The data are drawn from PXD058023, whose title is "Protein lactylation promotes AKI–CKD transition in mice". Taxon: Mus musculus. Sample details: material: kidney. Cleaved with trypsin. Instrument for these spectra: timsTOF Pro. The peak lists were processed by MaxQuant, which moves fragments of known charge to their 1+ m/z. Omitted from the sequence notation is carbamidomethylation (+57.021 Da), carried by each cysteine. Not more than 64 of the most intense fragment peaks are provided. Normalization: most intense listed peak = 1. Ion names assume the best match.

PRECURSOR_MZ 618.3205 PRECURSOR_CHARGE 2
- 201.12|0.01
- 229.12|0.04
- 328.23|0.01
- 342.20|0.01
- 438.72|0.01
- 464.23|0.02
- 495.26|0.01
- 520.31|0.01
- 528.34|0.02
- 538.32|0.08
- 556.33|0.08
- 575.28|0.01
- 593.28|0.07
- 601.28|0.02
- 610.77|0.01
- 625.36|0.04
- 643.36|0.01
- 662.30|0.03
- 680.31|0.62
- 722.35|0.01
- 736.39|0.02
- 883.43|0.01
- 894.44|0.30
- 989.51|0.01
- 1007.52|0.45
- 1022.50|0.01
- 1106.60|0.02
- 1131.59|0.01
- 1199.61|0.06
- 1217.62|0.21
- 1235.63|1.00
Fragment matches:
464.23 → y4
593.28 → y5 +E
680.31 → y6 +S
894.44 → y7 +K[+86.0368]
1007.52 → y8 +L
1106.60 → y9 +V
229.12 → b2 +EV
342.20 → b3 +L
556.33 → b4 +K[+86.0368]
643.36 → b5 +S
662.30 → y6-H2O
438.72 → y7-H2O(2+)
989.51 → y8-H2O
495.26 → y8-H2O(2+)
538.32 → b4-H2O
625.36 → b5-H2O
528.34 → a4
1235.63 → precursor
Possible sequences:
* EVLK[+86.0368]SEETSK	90%
Modifications: hydroxyisobutyrylation on K4
Formula: C52H90N12O22
Calculated mass: 1234.6293 Da
Error: -2.3 ppm
Explained intensity: 87%
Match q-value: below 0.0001
Source protein: Ubiquitin-conjugating enzyme E2 K (Ube2k, P61087)